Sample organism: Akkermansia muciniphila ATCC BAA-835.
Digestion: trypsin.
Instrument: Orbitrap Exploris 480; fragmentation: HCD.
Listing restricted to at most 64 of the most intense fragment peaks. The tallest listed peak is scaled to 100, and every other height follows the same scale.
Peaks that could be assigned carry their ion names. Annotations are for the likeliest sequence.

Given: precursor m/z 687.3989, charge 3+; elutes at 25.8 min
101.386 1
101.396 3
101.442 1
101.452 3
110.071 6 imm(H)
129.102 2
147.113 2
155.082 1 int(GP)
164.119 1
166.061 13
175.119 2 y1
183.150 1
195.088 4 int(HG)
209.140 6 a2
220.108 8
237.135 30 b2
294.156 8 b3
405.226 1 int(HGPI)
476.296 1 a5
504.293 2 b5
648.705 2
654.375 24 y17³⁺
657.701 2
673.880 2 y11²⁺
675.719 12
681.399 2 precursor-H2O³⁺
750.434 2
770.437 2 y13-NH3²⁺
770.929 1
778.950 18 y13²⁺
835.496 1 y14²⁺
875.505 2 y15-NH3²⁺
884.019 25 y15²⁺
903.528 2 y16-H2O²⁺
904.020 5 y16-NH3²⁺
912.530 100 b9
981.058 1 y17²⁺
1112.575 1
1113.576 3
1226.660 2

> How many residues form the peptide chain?
The peptide is 18 residues long.

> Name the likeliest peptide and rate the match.
VHGPIPLPTRIEKFSVNR
Confidence in the match: confident
Next best: none